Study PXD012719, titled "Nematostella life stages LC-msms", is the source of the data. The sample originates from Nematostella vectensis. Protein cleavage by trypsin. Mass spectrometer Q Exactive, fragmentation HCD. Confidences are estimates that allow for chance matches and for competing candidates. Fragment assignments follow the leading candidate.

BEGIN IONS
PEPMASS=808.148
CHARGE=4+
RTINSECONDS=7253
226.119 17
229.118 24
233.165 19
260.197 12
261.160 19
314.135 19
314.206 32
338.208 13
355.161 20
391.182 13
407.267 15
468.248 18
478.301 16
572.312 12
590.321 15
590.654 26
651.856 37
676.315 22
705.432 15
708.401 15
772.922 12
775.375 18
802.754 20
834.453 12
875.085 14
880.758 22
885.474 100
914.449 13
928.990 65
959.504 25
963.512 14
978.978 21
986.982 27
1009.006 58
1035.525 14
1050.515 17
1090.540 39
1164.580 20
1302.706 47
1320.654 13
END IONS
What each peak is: 260.197 -> y2 | 407.267 -> y3 | 478.301 -> y4 | 705.432 -> y7 | 963.512 -> y9 | 1302.706 -> y12 | 651.856 -> y12²⁺ | 708.401 -> y13²⁺ | 772.922 -> y14²⁺ | 885.474 -> y16²⁺ | 590.654 -> y16³⁺ | 928.990 -> y17²⁺ | 1009.006 -> y18²⁺ | 1090.540 -> y19²⁺ | 1320.654 -> y23²⁺ | 880.758 -> y23³⁺ | 314.206 -> b3 | 590.321 -> b5 | 1050.515 -> b9 | 572.312 -> b5-H2O | 226.119 -> int. PQ | 233.165 -> int. LF-CO | 261.160 -> int. LF | 314.135 -> int. PDT | 355.161 -> int. PQE | 468.248 -> int. PQEL
Possible identities:
1. SILFEPDTFYC[+57.0215]SPQELPNKEEGAVAFLK: 0.99
Formula: C148H221N33O46S
Bonds covered: 14 of 27
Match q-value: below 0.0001
Protein match: Apoptosis-inducing factor 1, mitochondrial (NEMVEDRAFT_v1g79630, A7RFR9)
Location: 93-120
Stretches of unproven order: S1-L3, F4-E5, P6-F9, P13-Q14, P17-K19, G22-V24, L27-K28